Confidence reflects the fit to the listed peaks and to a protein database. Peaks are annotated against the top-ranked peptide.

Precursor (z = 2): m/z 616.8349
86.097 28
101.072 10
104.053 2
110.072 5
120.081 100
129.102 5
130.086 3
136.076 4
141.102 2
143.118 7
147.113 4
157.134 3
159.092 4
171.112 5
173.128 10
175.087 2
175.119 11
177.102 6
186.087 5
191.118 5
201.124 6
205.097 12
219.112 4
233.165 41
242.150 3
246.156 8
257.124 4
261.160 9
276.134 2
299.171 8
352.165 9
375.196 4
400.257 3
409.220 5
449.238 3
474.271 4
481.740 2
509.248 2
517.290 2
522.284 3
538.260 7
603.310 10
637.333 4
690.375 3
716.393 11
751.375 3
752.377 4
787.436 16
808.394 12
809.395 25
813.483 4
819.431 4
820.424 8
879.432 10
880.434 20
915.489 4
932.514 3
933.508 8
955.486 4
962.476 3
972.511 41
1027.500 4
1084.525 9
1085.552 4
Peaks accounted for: {"imm L/I": 86.097, "imm Q": 101.072, "imm F": 120.081, "internal-IG-CO": 143.118, "internal-IG": 171.112, "y1": 175.119, "internal-GQ": 186.087, "a2": 233.165, "y2": 246.156, "internal-GQA": 257.124, "b2": 261.160, "internal-IGQ": 299.171, "y3": 375.196, "y8-H2O²⁺": 449.238, "y4": 474.271, "y5": 603.310, "y6": 716.393, "y7": 787.436, "y8": 915.489, "y9-NH3": 955.486, "y9": 972.511}
Peptide matches:
- FIGQAIEVEAR 99%
Modified residues: none
Formula: C55H89N15O17
Cleavages seen: 9 of 10
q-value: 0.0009
Precursor neutral mass: 1231.655 Da

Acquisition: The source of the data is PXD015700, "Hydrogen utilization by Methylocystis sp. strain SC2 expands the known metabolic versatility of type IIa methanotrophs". The sample comes from Methylocystis hydrogenophila. Experimental condition: strain: SC2; material: cells. The enzyme used for digestion was trypsin. Data were collected on Q Exactive.